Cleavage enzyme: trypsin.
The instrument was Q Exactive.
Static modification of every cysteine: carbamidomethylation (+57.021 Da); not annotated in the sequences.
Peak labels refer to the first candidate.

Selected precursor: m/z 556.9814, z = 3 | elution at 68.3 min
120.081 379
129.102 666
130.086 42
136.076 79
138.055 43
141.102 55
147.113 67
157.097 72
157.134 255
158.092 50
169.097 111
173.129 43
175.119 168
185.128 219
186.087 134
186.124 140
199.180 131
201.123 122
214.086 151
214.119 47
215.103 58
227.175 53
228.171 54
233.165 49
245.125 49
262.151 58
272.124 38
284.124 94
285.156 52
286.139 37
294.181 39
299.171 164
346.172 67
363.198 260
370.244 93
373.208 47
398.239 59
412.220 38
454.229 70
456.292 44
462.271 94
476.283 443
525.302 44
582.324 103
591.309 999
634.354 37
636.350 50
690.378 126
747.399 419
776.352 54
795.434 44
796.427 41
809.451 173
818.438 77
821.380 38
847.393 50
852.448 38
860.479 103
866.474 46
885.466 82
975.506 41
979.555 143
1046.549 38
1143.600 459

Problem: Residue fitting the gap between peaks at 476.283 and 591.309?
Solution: A gap of 115.026 fits aspartate (D), residue mass 115.027.

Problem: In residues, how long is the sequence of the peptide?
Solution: A total of 16 residues.

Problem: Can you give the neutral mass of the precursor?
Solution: 1667.922 Da, the result of (m/z minus 1.00728) times 3.

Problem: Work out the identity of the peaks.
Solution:
m/z 591.309: y(5)
m/z 129.102: int GV-CO
m/z 1143.600: y(11)
m/z 476.283: y(4)
m/z 747.399: y(7)
m/z 363.198: y(3)
m/z 157.134: a(2)
m/z 185.128: b(2)
m/z 809.451: b(8)
m/z 175.119: y(1)
m/z 299.171: b(3)
m/z 979.555: b(10)
m/z 186.124: int NV-CO
m/z 186.087: int AN
m/z 690.378: y(6)
m/z 169.097: int PA
m/z 860.479: y(8)
m/z 284.124: int PAD
m/z 370.244: a(4)
m/z 157.097: int GV
m/z 454.229: int PADLG
m/z 346.172: y(3)-NH3
m/z 398.239: b(4)
m/z 262.151: y(2)
m/z 215.103: int VD
m/z 141.102: int PA-CO
m/z 228.171: int VK
m/z 285.156: int ANV
m/z 636.350: y(12)²⁺
m/z 158.092: y(1)-NH3
m/z 245.125: y(2)-NH3
m/z 214.119: int NV
m/z 975.506: y(9)
m/z 272.124: int GVD
m/z 412.220: int KPAD
m/z 1046.549: y(10)
m/z 286.139: int DLG

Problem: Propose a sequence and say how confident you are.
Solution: IANVKPADLGVDITSR (0.99)